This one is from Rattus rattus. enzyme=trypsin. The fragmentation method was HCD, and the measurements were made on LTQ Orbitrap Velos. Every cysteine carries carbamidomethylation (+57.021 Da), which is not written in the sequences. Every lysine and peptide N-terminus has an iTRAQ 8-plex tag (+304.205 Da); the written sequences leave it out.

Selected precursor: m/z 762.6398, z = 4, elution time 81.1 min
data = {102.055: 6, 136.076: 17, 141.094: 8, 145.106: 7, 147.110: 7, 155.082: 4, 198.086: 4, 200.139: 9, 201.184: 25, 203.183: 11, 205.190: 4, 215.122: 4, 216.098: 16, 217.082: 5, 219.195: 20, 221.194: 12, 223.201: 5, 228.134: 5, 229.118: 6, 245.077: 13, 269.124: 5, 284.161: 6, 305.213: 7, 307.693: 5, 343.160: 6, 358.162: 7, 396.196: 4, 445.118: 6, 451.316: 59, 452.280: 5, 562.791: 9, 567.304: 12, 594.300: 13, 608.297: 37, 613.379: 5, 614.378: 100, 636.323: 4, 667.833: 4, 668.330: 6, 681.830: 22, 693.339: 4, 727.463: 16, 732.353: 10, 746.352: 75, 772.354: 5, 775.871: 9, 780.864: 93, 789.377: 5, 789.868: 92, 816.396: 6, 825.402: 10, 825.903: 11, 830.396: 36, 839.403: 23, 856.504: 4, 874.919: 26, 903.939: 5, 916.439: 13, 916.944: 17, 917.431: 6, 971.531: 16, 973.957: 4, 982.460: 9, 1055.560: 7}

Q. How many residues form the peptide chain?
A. 20 residues.

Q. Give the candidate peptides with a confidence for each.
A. FDRFNACFESVATNIDEIYK (confidence 99%)

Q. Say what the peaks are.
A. {"102.055": "immonium E", "136.076": "immonium Y", "198.086": "internal TN-H2O", "200.139": "internal NI-CO", "216.098": "internal TN", "217.082": "internal ES", "228.134": "internal NI", "229.118": "internal ID", "245.077": "internal DE", "305.213": "tag ion", "307.693": "y2^2", "343.160": "internal NID", "358.162": "internal IDE", "451.316": "y1", "452.280": "b1", "567.304": "b2", "608.297": "b7^2", "614.378": "y2", "681.830": "b8^2", "727.463": "y3", "746.352": "b9^2", "780.864": "b10-H2O^2", "789.868": "b10^2", "830.396": "b11-H2O^2", "839.403": "b11^2", "856.504": "y4", "874.919": "b12^2", "916.439": "b13-H2O^2", "916.944": "b13-H2O^2 M+1", "917.431": "b13-H2O^2 M+2", "971.531": "y5", "973.957": "b14-NH3^2", "982.460": "b14^2", "1055.560": "b6"}

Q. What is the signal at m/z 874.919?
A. m/z 874.919 represents b12^2, namely the first 12 residues (FDRFNACFESVA), charge 2+.

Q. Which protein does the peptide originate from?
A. Structural maintenance of chromosomes protein 1A (Smc1a, Q9Z1M9, Rattus norvegicus), residues 1067 to 1086.

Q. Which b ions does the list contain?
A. b1, b2, b6, b7, b8, b9, b10, b11, b12 and b14.

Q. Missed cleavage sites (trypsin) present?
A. 1; cleavage was missed after R3.